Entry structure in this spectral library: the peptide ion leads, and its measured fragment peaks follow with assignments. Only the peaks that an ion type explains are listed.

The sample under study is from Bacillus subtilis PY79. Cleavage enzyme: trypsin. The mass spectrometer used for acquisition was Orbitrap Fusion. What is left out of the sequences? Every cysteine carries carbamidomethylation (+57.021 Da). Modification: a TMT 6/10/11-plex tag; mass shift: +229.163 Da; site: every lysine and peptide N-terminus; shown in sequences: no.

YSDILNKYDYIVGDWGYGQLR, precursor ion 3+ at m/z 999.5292
136.076 → 18 Imm-Y
175.119 → 15 y1
230.171 → 100 cleaved tag
393.234 → 6 b1
595.297 → 35 b3
708.384 → 11 b4
821.461 → 6 b5
879.454 → 59 y7
924.015 → 6 b11^2+
935.511 → 7 b6
973.545 → 6 b12^2+
1051.505 → 11 y9
1059.561 → 9 b14^2+
1150.574 → 11 y10
1426.724 → 12 y12
1570.864 → 73 b9
1733.928 → 31 b10
ID confidence: 0.90

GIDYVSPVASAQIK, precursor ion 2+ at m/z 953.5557
169.134 → 4 internal PV-28
197.129 → 3 internal PV
230.171 → 36 cleaved tag
259.197 → 4 a1
268.166 → 4 internal PVA
284.161 → 3 internal VSP
287.192 → 18 b1
355.198 → 4 internal SPVA
372.282 → 14 a2
376.277 → 28 y1
400.277 → 10 b2
489.361 → 15 y2
515.304 → 100 b3
554.295 → 3 internal PVASAQ
600.394 → 4 y3-17
617.420 → 10 y3
650.373 → 12 a4
678.367 → 46 b4
688.457 → 8 y4
749.441 → 12 a5
775.489 → 9 y5
777.436 → 27 b5
836.473 → 7 a6
846.455 → 10 b6-18
846.529 → 10 y6
864.468 → 24 b6
945.595 → 2 y7
961.520 → 3 b7
1032.595 → 4 a8
1042.647 → 16 y8
1060.589 → 9 b8
1129.679 → 14 y9
1131.624 → 6 b9
1200.642 → 2 b10-18
1218.658 → 4 b10
1228.745 → 2 y10
1271.680 → 2 b11-18
1289.696 → 2 b11
1391.808 → 5 y11
1417.752 → 2 b12
1906.101 → 11 precursor
ID confidence: 0.99

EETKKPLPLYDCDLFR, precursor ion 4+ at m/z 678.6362
120.081 → 20 Imm-F
136.076 → 19 Imm-Y
175.119 → 21 y1
230.170 → 50 cleaved tag
305.161 → 7 y2-17
331.219 → 8 a1
359.214 → 10 b1
435.274 → 42 y3
488.256 → 6 b2
710.331 → 35 y5
825.358 → 17 y6
946.560 → 8 b4
988.422 → 27 y7
1101.506 → 12 y8
1198.562 → 46 y9
1275.826 → 21 a5
1303.824 → 12 b5
1400.877 → 8 b6
1408.697 → 26 y11
1485.964 → 100 a7
1513.959 → 89 b7
1611.014 → 8 b8
1696.111 → 27 a9
1724.093 → 42 b9
1887.161 → 9 b10
2002.188 → 48 b11
2277.245 → 72 b13
2711.511 → 81 precursor
ID confidence: 0.90